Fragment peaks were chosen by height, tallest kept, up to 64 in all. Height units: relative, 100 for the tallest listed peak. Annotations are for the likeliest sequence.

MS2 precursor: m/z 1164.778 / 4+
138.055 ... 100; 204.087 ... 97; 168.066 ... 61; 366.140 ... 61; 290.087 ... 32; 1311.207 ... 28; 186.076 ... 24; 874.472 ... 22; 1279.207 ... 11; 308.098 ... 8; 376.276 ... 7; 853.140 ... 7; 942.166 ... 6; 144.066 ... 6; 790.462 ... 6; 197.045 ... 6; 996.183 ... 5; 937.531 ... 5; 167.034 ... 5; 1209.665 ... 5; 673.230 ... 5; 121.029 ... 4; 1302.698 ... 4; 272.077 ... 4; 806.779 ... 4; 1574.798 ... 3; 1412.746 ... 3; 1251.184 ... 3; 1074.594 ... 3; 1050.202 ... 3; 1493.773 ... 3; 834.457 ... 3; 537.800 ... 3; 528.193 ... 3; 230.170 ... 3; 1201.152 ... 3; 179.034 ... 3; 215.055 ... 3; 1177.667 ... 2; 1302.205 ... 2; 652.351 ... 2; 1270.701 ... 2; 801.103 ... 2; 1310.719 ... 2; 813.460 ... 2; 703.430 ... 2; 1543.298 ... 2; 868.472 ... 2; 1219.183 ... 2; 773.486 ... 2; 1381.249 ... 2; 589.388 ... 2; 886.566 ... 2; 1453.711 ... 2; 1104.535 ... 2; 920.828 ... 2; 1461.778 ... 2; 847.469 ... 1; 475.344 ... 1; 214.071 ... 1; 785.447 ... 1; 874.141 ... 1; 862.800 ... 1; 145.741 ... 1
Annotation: 138.06: oxonium HexNAc fragment | 204.09: oxonium HexNAc | 168.07: oxonium HexNAc-2H2O | 366.14: oxonium HexHexNAc | 290.09: oxonium NeuGc-H2O | 1311.21: Y1++ | 186.08: oxonium HexNAc-H2O | 874.47: Y1+++ | 308.10: oxonium NeuGc | 376.28: y1+ | 942.17: Y2+++ | 144.07: oxonium HexNAc fragment | 790.46: y5+ | 996.18: Y3+++ | 937.53: y6+ | 1209.67: Y0++ | 806.78: Y0+++ | 1574.80: Y4++ | 1412.75: Y2++ | 1074.59: y7+ | 1050.20: Y4+++ | 1493.77: Y3++ | 537.80: y7++ | 528.19: oxonium Hex2HexNAc | 230.17: cleaved tag | 652.35: y9++ | 703.43: y4+ | 773.49: b5+ | 589.39: y3+ | 886.57: b6+ | 475.34: y2+
Rank 1: [TMT6plex]-GLM[Oxidation]LLLN[Glycan:HexNAc4Hex5NeuGc2]DTQHFSNNVK[TMT6plex] selected as M+1 (90%)
Modified residues: a TMT 6/10/11-plex tag on the N-terminus, oxidation on M3, an N-glycan of composition HexNAc4Hex5NeuGc2 on N7 and a TMT 6/10/11-plex tag on K17 | Chemical formula: C185[13C]8H314N32[15N]2O94S | Source protein: Inter alpha-trypsin inhibitor, heavy chain 4 (Itih4, A6X935) | Protein's organism: Mus musculus | Order not fixed by the main ion series: G1-L5, N7-D8, T9-Q10

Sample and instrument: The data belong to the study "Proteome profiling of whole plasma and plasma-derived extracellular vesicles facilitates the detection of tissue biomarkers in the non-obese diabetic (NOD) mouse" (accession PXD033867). The sample was taken from Mus musculus. Sample details: strain: NOD; fraction: HiRIEF fraction 02. Protease used: trypsin. Recorded with HCD fragmentation (instrument: Q Exactive HF).